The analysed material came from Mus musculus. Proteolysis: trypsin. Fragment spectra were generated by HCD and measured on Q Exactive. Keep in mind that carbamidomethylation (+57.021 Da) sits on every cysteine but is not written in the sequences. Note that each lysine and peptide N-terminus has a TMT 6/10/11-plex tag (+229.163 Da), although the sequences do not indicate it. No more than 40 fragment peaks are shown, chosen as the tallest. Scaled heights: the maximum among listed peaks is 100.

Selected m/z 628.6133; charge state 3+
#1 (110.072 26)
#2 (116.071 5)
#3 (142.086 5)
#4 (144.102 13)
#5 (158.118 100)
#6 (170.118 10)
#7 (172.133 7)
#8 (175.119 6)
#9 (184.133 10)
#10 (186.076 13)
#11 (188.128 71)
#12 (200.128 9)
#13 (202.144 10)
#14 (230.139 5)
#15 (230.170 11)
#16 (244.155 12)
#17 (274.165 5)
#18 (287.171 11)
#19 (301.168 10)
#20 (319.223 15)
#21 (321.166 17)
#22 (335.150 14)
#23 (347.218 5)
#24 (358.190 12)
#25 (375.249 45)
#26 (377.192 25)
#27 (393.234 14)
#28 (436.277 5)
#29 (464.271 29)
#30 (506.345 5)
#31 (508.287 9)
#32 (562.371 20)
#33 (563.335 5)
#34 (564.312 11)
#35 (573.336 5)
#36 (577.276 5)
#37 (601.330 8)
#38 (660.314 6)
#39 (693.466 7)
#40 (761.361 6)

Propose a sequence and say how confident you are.
1. YAHNNDDTM[Oxidation]LECR | 0.99

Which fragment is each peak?
  175.12 y1
  335.15 y2
  577.28 y4
  393.23 b1
  464.27 b2
  601.33 b3
  301.17 b3++
  358.19 b4++
  660.31 y5-CH4SO
  761.36 y6-CH4SO
  436.28 a2
  573.34 a3
  110.07 imm H
  230.17 tag ion

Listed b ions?
b1, b2, b3 and b4.